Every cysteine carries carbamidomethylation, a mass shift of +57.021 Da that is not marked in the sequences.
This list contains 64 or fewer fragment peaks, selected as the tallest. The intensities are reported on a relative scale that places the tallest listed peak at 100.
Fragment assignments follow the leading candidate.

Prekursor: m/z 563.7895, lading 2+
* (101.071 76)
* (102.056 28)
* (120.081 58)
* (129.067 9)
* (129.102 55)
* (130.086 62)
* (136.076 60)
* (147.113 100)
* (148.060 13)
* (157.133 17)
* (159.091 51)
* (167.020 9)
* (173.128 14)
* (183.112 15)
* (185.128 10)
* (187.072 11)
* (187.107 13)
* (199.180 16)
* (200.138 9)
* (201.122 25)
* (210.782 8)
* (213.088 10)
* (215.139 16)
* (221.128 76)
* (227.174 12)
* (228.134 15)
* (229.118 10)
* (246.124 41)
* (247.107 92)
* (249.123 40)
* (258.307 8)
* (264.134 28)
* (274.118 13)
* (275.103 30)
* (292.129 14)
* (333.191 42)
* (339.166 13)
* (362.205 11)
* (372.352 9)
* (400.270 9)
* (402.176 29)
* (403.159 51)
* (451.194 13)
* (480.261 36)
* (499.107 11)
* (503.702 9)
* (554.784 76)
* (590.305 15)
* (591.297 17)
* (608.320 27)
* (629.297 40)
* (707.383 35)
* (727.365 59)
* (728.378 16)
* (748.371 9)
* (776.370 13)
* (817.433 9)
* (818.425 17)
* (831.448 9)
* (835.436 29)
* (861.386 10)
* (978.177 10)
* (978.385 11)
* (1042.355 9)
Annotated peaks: 147.113 y1 +K, 333.191 y2 +W, 480.261 y3 +F, 608.320 y4 +Q, 707.383 y5 +V, 835.436 y6 +Q, 292.129 b2 +QY, 129.102 y1-H2O, 130.086 y1-NH3, 590.305 y4-H2O, 591.297 y4-NH3, 818.425 y6-NH3, 274.118 b2-H2O, 275.103 b2-NH3, 402.176 b3-H2O, 403.159 b3-NH3, 629.297 b5-H2O, 776.370 b6-H2O, 101.071 a1, 264.134 a2, 554.784 precursor-H2O++, 200.138 int QV-CO, 228.134 int QV, 120.081 imm F, 136.076 imm Y, 159.091 imm W
Candidates, best first:
1. QYQVQFWK (99%)
Precursor mass error: +3.3 ppm
Share of listed intensity explained: 59%
Cleavages seen: 6 of 7
Taxon: Homo sapiens
Residues whose order the peaks leave open: Q1-Y2

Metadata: Sample from Homo sapiens. The digesting enzyme was trypsin. Note that fragmentation was by HCD.